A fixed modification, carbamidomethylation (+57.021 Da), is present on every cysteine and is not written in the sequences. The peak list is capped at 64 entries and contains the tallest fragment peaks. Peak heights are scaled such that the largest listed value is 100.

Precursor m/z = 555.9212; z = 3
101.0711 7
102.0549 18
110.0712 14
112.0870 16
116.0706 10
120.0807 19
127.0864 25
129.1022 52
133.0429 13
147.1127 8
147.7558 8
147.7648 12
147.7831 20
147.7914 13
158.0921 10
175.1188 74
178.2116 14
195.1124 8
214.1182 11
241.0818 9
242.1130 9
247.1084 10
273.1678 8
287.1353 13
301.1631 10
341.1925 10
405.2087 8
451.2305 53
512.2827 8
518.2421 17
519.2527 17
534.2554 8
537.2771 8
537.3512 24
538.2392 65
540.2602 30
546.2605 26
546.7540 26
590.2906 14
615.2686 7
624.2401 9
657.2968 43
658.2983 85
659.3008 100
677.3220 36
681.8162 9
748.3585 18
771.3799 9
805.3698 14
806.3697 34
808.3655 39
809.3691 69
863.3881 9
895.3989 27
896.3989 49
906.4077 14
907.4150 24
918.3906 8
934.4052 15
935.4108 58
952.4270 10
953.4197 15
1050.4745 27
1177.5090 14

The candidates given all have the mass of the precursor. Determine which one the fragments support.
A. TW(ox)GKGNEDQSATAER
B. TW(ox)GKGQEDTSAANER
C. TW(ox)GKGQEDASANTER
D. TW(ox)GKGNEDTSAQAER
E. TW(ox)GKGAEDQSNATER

Final answer: C, TW(ox)GKGQEDASANTER.

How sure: 0.99
Assigned peaks: 175.1188 y(1), 405.2087 y(3), 519.2527 y(4), 590.2906 y(5), 677.3220 y(6), 748.3585 y(7), 863.3881 y(8), 1177.5090 y(11), 546.2605 b(5), 918.3906 b(8), 158.0921 y(1)-NH3, 287.1353 y(2)-NH3, 657.2968 b(6)-NH3, 101.0711 immonium Q, 102.0549 immonium E, 112.0870 immonium R-NH3